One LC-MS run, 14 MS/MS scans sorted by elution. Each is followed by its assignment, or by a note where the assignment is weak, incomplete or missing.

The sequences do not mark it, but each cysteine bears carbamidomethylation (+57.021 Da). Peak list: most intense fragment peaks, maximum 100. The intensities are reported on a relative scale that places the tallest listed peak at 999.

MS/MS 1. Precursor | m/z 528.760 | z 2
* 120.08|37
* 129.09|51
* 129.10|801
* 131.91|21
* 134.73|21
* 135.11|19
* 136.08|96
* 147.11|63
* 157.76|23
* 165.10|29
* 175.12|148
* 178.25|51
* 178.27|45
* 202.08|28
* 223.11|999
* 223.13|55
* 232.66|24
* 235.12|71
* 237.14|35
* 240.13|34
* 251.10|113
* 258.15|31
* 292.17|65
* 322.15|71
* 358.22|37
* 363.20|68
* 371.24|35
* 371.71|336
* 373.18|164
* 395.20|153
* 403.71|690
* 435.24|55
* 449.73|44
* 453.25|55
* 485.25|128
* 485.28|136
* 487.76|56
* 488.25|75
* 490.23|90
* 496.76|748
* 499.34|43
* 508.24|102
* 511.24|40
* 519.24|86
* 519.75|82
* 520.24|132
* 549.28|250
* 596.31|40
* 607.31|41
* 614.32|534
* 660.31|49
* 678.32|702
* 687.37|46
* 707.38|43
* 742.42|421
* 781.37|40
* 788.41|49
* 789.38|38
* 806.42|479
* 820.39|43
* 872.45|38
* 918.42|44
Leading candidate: SYKENIM(+15.99)R (near certain, 99%)
Peak identities:
mz,ion
175.12,y1
322.15,y2
435.24,y3
549.28,y4
678.32,y5
806.42,y6
403.71,y6++
485.25,y7++
251.10,b2
508.24,b4
371.24,y3-CH4SO
485.28,y4-CH4SO
614.32,y5-CH4SO
660.31,y5-H2O
742.42,y6-CH4SO
788.41,y6-H2O
789.38,y6-NH3
371.71,y6-CH4SO++
395.20,y6-NH3++
453.25,y7-CH4SO++
490.23,b4-H2O
223.11,a2
496.76,parent-CH4SO++
519.75,parent-H2O++
520.24,parent-NH3++
292.17,YK internal
136.08,imm Y

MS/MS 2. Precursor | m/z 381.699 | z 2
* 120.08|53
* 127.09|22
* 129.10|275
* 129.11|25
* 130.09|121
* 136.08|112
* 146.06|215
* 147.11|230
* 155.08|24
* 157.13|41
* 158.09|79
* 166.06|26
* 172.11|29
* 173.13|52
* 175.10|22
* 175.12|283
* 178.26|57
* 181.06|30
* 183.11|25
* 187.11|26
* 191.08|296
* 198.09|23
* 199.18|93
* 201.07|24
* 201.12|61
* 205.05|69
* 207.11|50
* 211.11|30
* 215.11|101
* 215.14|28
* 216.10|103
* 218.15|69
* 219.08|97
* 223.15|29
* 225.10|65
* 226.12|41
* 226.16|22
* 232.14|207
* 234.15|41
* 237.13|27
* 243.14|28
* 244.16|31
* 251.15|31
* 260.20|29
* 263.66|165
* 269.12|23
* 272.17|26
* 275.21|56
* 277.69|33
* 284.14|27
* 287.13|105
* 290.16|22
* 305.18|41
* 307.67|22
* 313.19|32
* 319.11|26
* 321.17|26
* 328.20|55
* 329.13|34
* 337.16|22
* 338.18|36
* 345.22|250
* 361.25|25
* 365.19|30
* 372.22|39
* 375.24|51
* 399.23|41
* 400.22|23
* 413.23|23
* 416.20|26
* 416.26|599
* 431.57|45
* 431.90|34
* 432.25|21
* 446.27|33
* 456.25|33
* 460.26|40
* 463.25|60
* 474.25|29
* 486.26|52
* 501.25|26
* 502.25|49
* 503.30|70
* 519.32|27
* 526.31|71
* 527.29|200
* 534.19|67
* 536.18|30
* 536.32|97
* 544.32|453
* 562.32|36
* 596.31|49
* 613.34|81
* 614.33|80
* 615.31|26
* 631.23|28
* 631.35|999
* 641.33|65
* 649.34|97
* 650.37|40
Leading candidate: MSQALGR (near certain, 99%)
Peak identities:
mz,ion
175.12,y1
232.14,y2
345.22,y3
416.26,y4
544.32,y5
631.35,y6
219.08,b2
158.09,y1-NH3
215.11,y2-NH3
328.20,y3-NH3
399.23,y4-NH3
527.29,y5-NH3
613.34,y6-H2O
614.33,y6-NH3
307.67,y6-NH3++
201.07,b2-H2O
329.13,b3-H2O
191.08,a2
198.09,SQ-H2O internal
216.10,SQ internal
269.12,SQA-H2O internal
287.13,SQA internal
313.19,QAL internal
129.11,imm R

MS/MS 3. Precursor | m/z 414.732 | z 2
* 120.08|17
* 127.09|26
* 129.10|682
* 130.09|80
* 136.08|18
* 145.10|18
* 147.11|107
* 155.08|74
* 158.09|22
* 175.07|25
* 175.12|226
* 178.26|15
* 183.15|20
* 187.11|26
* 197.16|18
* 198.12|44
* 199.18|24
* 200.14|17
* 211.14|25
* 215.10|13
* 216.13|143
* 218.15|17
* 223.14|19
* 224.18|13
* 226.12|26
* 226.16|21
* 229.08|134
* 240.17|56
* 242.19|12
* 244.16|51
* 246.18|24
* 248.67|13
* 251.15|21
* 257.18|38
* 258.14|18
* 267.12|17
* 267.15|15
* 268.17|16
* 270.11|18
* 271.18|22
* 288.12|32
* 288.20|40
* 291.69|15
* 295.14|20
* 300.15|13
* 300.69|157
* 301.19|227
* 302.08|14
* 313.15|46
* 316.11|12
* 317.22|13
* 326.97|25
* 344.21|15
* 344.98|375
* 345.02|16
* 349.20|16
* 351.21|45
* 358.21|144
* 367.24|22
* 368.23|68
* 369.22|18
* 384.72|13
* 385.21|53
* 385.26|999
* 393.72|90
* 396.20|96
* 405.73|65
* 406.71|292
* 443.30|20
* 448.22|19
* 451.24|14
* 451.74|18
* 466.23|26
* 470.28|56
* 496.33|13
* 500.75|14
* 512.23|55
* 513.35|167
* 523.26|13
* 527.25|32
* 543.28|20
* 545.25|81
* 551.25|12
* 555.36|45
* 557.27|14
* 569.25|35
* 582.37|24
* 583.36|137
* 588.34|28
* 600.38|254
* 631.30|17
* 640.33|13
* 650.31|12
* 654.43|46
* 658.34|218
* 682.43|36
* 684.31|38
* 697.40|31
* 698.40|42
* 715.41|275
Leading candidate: (+42.01)-ADSKPLR (near certain, 99%)
Peak identities:
mz,ion
175.12,y1
288.20,y2
385.26,y3
513.35,y4
257.18,y4++
600.38,y5
300.69,y5++
715.41,y6
358.21,y6++
229.08,b2
316.11,b3
158.09,y1-NH3
271.18,y2-NH3
367.24,y3-H2O
368.23,y3-NH3
248.67,y4-NH3++
582.37,y5-H2O
583.36,y5-NH3
291.69,y5-H2O++
697.40,y6-H2O
349.20,y6-H2O++
523.26,b5-H2O
288.12,a3
405.73,parent-H2O++
183.15,PL-CO internal
198.12,SK-H2O internal
211.14,PL internal
216.13,SK internal
226.16,KP internal

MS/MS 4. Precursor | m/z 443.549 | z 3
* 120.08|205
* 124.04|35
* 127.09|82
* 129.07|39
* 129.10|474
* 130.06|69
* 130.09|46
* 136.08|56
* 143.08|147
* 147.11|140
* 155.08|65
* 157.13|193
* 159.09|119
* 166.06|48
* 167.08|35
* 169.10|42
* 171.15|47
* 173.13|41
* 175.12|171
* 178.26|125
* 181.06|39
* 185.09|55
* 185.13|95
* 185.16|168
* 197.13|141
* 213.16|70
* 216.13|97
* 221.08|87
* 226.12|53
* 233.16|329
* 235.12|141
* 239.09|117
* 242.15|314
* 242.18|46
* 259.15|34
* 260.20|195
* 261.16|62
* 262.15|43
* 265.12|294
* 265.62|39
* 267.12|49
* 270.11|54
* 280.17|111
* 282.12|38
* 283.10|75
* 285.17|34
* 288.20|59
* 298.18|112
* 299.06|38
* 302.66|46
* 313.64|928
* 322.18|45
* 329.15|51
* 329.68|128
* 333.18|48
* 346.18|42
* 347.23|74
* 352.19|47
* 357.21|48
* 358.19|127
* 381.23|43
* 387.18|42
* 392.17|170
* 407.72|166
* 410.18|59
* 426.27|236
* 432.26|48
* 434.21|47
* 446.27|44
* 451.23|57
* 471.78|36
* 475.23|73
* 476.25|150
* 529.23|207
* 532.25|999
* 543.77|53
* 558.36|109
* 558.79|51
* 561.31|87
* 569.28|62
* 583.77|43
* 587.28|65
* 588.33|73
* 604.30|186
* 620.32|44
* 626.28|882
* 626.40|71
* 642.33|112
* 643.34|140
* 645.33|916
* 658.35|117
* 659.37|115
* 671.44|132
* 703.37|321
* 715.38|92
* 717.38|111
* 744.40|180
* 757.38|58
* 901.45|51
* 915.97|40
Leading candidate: QNGQWGPEERK (very likely, 90%)
Peak identities:
mz,ion
147.11,y1
432.26,y3
561.31,y4
658.35,y5
329.68,y5++
715.38,y6
358.19,y6++
901.45,y7
451.23,y7++
543.77,y9++
129.10,y1-H2O
130.09,y1-NH3
282.12,b3-H2O
283.10,b3-NH3
410.18,b4-H2O
159.09,imm W

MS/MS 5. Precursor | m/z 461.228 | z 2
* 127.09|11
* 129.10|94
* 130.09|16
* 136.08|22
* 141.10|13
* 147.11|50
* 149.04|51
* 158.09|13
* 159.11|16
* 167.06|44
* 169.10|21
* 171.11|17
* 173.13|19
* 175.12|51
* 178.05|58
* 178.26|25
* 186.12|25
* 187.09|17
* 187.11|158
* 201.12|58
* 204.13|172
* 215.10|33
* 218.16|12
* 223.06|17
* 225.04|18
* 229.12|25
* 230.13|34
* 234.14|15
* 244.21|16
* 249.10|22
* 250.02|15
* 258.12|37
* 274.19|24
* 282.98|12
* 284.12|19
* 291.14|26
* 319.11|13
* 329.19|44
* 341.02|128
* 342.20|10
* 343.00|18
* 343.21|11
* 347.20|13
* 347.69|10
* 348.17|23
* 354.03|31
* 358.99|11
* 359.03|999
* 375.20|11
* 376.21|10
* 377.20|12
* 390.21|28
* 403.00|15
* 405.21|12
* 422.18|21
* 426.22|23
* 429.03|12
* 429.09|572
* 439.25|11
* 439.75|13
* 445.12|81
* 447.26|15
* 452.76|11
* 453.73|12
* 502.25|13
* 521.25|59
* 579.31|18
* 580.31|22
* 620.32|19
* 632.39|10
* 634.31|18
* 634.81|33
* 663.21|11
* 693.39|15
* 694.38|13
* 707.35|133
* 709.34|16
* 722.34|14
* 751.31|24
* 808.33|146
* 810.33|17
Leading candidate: DVSVVCSR (very likely, 90%)
Peak identities:
mz,ion
175.12,y1
422.18,y3
521.25,y4
620.32,y5
707.35,y6
215.10,b2
158.09,y1-NH3
284.12,b3-H2O
187.11,a2

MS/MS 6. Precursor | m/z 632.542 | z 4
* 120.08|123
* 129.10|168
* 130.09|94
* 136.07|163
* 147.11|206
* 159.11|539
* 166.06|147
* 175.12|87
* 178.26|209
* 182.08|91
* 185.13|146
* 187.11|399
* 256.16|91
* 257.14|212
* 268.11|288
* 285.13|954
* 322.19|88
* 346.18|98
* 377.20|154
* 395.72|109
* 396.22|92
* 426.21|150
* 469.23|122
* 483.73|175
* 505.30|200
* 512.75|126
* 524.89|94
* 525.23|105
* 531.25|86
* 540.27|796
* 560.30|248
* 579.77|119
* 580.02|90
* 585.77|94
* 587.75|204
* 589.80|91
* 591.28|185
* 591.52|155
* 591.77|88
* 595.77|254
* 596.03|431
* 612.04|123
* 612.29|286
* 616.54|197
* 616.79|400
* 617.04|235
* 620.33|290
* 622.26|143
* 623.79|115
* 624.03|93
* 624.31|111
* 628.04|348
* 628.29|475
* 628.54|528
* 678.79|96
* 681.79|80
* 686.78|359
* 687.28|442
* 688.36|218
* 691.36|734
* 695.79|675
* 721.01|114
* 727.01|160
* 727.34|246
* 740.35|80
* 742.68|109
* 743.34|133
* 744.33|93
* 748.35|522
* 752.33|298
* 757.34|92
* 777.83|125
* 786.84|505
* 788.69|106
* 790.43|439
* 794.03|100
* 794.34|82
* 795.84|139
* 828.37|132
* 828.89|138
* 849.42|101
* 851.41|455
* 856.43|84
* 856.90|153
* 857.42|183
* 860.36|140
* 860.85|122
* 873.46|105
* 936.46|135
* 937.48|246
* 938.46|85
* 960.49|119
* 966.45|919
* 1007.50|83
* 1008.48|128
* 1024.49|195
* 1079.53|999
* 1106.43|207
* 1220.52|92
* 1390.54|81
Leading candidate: FHTVRDEECSELSM(+15.99)VADKTEK (near certain, 99%)
Peak identities:
mz,ion
147.11,y1
377.20,y3
505.30,y4
620.33,y5
691.36,y6
346.18,y6++
790.43,y7
395.72,y7++
937.48,y8
469.23,y8++
1024.49,y9
512.75,y9++
757.34,y13++
748.35,y19+++
794.03,y20+++
595.77,y20++++
285.13,b2
587.75,b9++
1390.54,b11
695.79,b11++
752.33,b12++
795.84,b13++
794.34,b20+++
129.10,y1-H2O
130.09,y1-NH3
560.30,y10-H2O++
622.26,b10-H2O++
686.78,b11-H2O++
687.28,b11-NH3++
786.84,b13-H2O++
860.36,b14-H2O++
860.85,b14-NH3++
257.14,a2
616.54,parent-CH4SO++++
628.04,parent-H2O++++
628.29,parent-NH3++++
120.08,imm F
596.03,y20++++ isotope
616.79,parent-CH4SO++++ isotope
617.04,parent-CH4SO++++ 2nd isotope
628.54,parent-NH3++++ isotope

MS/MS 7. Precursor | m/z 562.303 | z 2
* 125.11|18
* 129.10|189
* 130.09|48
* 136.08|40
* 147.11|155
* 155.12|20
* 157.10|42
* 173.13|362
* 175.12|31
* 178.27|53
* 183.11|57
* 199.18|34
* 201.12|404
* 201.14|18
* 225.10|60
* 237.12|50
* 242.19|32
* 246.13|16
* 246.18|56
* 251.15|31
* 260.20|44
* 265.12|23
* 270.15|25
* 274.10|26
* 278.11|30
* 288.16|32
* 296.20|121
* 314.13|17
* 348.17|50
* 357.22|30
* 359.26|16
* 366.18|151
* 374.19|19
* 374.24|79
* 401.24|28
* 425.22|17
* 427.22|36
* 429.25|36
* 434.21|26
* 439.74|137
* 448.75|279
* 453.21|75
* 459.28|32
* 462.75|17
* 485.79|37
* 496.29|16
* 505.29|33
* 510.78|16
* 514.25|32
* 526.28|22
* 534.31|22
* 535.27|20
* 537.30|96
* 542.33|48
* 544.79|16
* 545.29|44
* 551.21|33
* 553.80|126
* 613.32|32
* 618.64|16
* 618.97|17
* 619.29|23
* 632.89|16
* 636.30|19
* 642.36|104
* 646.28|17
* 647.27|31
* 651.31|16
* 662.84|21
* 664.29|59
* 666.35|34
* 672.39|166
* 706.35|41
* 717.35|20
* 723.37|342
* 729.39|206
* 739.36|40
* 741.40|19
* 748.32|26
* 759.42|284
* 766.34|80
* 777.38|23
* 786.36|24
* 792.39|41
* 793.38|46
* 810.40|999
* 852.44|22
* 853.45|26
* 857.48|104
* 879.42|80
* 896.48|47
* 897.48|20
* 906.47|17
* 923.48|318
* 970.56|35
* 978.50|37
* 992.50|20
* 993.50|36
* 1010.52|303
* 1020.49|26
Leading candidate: LSISGEYNLK (near certain, 99%)
Peak identities:
mz,ion
147.11,y1
260.20,y2
374.24,y3
537.30,y4
666.35,y5
723.37,y6
810.40,y7
923.48,y8
1010.52,y9
201.12,b2
401.24,b4
129.10,y1-H2O
130.09,y1-NH3
242.19,y2-H2O
357.22,y3-NH3
706.35,y6-NH3
792.39,y7-H2O
793.38,y7-NH3
992.50,y9-H2O
183.11,b2-H2O
296.20,b3-H2O
173.13,a2
270.15,SIS-H2O internal
274.10,SGE internal
278.11,YN internal
288.16,SIS internal
136.08,imm Y

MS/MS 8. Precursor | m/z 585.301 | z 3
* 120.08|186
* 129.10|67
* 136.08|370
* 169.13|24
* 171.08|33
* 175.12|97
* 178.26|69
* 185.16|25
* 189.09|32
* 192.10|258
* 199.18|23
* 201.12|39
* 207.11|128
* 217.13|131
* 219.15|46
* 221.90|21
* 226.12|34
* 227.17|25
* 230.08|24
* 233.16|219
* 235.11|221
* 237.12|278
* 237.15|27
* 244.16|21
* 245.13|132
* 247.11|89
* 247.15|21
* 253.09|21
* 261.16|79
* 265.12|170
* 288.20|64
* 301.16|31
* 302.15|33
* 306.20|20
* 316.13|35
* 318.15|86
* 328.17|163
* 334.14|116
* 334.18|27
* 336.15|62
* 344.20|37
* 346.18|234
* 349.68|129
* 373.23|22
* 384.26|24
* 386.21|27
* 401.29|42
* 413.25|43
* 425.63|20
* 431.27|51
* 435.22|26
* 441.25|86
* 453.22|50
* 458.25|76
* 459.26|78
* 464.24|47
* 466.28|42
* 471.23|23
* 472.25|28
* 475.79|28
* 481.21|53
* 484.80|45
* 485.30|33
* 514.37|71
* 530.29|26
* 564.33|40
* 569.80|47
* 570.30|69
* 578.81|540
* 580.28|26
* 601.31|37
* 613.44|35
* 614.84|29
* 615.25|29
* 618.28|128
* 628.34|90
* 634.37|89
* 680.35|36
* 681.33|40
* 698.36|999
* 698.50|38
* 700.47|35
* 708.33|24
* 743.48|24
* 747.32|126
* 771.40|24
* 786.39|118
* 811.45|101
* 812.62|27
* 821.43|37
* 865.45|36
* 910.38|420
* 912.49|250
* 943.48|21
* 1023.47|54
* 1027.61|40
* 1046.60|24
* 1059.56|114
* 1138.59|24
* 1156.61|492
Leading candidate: YTSFVPFTIPHSTTR (near certain, 99%)
Peak identities:
mz,ion
175.12,y1
464.24,y4
601.31,y5
301.16,y5++
698.36,y6
349.68,y6++
811.45,y7
912.49,y8
1059.56,y9
530.29,y9++
1156.61,y10
578.81,y10++
628.34,y11++
265.12,b2
680.35,y6-H2O
681.33,y6-NH3
1138.59,y10-H2O
569.80,y10-H2O++
570.30,y10-NH3++
247.11,b2-H2O
334.14,b3-H2O
481.21,b4-H2O
580.28,b5-H2O
237.12,a2
171.08,TS-H2O internal
189.09,TS internal
207.11,SF-CO internal
217.13,PF-CO internal
235.11,SF internal
245.13,PF internal
318.15,TSF-H2O internal
328.17,PFT-H2O internal
334.18,SFV internal
336.15,TSF internal
344.20,FVP internal
346.18,PFT internal
435.22,TSFV internal
459.26,PFTI internal
120.08,imm F
136.08,imm Y
Another precursor seems to contribute: LSFQHDPETSVLILR, 3+, precursor 585.66. Ions: b2 201.12, y2 288.20, y3 401.29, y4 514.37, y5 613.44, y6 700.47, y9 1027.61

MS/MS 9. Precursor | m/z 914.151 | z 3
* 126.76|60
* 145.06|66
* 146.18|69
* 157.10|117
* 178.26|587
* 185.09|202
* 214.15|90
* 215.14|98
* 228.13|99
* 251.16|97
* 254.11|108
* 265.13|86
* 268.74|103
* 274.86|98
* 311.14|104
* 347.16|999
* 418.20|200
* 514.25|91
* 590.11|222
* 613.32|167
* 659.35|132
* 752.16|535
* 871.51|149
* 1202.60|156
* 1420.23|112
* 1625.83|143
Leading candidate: ELAEAVKPNYSPNIVKEDLVLAPSSG (toss-up, 60%)
Peak identities:
mz,ion
347.16,y4
418.20,y5
514.25,b5
613.32,b6
1202.60,b11
145.06,y2-H2O
215.14,a2

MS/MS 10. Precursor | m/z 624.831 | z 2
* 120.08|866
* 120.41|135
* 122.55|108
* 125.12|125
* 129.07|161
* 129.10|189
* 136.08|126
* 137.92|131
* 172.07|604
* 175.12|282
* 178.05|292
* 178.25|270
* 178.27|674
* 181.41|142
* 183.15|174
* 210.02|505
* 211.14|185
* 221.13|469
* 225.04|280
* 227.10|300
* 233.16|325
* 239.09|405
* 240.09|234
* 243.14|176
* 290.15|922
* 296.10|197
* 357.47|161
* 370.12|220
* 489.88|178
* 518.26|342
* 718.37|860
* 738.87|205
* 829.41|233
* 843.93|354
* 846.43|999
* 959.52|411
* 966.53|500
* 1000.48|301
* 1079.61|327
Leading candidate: AAFLQSLVEDR (near certain, 99%)
Peak identities:
mz,ion
175.12,y1
518.26,y4
718.37,y6
846.43,y7
290.15,b3
959.52,b9
829.41,y7-NH3
120.08,imm F

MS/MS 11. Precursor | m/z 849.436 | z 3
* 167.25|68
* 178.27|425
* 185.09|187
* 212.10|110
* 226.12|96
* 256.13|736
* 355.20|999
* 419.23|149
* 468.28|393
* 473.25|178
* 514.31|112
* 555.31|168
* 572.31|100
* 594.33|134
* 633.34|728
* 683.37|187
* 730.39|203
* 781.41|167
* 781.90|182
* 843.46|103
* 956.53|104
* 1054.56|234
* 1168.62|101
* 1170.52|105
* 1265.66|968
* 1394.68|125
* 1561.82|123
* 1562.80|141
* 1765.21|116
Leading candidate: (+42.01)-AAAVLSGASAGSPAGAPGGPGGLSAVGSGPR (very likely, 90%)
Peak identities:
mz,ion
473.25,y5
572.31,y6
730.39,y8
843.46,y9
1054.56,y12
1168.62,y14
1265.66,y15
633.34,y15++
1561.82,y19
781.41,y19++
185.09,b2
256.13,b3
355.20,b4
468.28,b5
555.31,b6
683.37,b8
594.33,b7-H2O
212.10,PGG internal
226.12,PAG internal

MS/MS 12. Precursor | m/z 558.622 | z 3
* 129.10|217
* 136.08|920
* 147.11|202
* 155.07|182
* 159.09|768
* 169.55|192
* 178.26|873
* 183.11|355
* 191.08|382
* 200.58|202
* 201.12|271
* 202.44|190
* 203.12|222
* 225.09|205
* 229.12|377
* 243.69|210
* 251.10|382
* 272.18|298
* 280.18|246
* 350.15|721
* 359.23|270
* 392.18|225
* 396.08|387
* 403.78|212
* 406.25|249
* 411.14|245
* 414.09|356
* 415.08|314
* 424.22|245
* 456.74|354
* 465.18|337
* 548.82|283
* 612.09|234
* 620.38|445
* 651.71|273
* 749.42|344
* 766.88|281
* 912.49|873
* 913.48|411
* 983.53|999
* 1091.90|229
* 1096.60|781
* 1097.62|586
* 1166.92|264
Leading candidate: LDYWLAYETIMKK (near certain, 99%)
Peak identities:
mz,ion
147.11,y1
406.25,y3
620.38,y5
749.42,y6
912.49,y7
456.74,y7++
983.53,y8
1096.60,y9
548.82,y9++
229.12,b2
392.18,b3
129.10,y1-H2O
201.12,a2
350.15,YW internal
465.18,DYW internal
136.08,imm Y
159.09,imm W

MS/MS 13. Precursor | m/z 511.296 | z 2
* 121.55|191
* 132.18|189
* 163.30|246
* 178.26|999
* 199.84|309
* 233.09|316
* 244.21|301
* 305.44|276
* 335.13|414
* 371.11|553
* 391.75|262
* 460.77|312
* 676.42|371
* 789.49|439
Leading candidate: MTLFQLLR (very likely, 90%)
Peak identities:
mz,ion
676.42,y5
789.49,y6
233.09,b2

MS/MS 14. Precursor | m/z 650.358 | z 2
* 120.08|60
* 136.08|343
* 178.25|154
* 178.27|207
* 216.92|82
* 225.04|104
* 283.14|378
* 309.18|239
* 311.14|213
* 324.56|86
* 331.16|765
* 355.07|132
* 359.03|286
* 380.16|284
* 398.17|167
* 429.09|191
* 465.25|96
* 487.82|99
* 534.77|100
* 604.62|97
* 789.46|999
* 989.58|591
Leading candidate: YFSLPSVIFAR (very likely, 90%)
Peak identities:
mz,ion
789.46,y7
989.58,y9
311.14,b2
398.17,b3
380.16,b3-H2O
283.14,a2
120.08,imm F
136.08,imm Y

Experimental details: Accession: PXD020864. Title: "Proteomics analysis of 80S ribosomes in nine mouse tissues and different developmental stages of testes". Derived from Mus musculus. Sample details: material: liver; time: adult; extract: 80S ribosome (monosome) proteins. Cleaved with trypsin. Setup: Orbitrap Fusion Lumos, HCD.